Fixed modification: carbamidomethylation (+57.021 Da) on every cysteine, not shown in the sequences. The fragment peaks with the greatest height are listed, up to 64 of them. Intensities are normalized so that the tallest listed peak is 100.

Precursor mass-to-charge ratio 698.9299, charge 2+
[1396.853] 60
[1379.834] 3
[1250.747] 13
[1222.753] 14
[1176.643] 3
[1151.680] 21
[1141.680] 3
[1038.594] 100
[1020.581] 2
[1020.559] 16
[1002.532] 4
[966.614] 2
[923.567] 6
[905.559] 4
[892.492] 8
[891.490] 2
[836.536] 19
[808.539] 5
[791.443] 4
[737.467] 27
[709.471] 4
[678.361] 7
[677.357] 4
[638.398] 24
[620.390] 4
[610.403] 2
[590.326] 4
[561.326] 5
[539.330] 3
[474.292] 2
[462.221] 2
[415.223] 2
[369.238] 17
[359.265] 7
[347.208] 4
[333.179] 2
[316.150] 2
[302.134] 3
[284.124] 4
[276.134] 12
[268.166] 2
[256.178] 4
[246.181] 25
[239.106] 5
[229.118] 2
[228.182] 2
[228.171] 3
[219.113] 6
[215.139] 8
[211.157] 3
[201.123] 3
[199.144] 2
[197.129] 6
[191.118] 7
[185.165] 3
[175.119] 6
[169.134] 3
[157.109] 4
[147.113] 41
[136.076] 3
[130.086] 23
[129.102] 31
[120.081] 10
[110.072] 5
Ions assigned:
ion	m/z
y1+	147.113
y2+	246.181
y3+	359.265
y4+	474.292
y5+	561.326
y11+	1141.680
b2+	256.178
b5+	539.330
b6+	638.398
b7+	737.467
b7++	369.238
b8+	836.536
b9+	923.567
b10+	1038.594
b11+	1151.680
b12+	1250.747
y1-H2O+	129.102
y1-NH3+	130.086
y2-H2O+	228.171
b6-H2O+	620.390
b9-H2O+	905.559
b10-H2O+	1020.581
a2+	228.182
a6+	610.403
a7+	709.471
a8+	808.539
a12+	1222.753
p+	1396.853
int(VP-CO)	169.134
int(VP)	197.129
int(VV)	199.144
int(DI-CO)	201.123
int(DI)	229.118
int(VSD-H2O)	284.124
int(VSD)	302.134
int(SDI)	316.150
Interpretation: RVPVSVVVSDIVK (firm, 99%)
Modified residues: none
Theoretical neutral mass: 1395.8449 Da
Cleavages seen: 9 of 12
Precursor neutral mass: 1395.845 Da
Order taken from the database: R1-V2, P3-S5

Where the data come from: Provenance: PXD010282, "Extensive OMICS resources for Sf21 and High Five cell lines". Species listed for the study: Spodoptera frugiperda and Trichoplusia ni. Recorded for this sample: strain: Sf21; material: cells; extract: tryptic peptides, high pH reversed-phase prefractionated; method: MaxQuant Andromeda peak list, HCD FTMS. Protein digestion was performed with trypsin. These are deconvoluted peaks, so an ion of higher charge, the precursor included, can appear at its 1+ m/z.